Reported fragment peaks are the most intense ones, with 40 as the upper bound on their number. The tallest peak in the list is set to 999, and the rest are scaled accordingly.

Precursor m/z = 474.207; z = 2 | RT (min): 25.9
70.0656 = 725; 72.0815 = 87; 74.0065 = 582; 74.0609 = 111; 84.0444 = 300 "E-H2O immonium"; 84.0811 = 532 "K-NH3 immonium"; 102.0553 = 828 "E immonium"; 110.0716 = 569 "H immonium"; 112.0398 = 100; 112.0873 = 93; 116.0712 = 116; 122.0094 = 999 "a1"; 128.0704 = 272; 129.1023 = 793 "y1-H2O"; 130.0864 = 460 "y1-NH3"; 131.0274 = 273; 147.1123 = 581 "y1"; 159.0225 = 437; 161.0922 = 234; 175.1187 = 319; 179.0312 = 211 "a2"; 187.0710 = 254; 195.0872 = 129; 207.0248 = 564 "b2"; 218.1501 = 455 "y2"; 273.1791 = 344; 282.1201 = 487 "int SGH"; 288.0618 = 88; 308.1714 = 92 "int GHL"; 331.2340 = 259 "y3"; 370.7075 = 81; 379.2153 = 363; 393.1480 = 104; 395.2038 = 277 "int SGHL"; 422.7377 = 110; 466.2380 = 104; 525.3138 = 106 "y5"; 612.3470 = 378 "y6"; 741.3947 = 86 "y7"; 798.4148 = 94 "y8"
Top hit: C[Methylthio]GESGHLAK
Estimated probability: 0.99
Modifications: methylthio (MMTS) blocking on C1
Chemical formula: C37H62N12O13S2
Intensity explained: 62%
Backbone bonds with an ion: 7 of 8
Protein: CCHC-type zinc finger nucleic acid binding protein (CNBP, P62633)
Protein positions: 57-65
Organism: Homo sapiens
Neutral mass: 946.399 Da

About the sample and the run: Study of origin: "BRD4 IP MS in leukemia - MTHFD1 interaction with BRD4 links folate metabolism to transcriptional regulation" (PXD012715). The sample was taken from Homo sapiens. The sample: strain: MV4-11; material: nuclear extract of leukemia cells; treatment: anti-BRD4 pull-down; extract: BRD4 immunopurification, on-bead digest. Digestion: trypsin. Instrument: Q Exactive (fragmentation by HCD).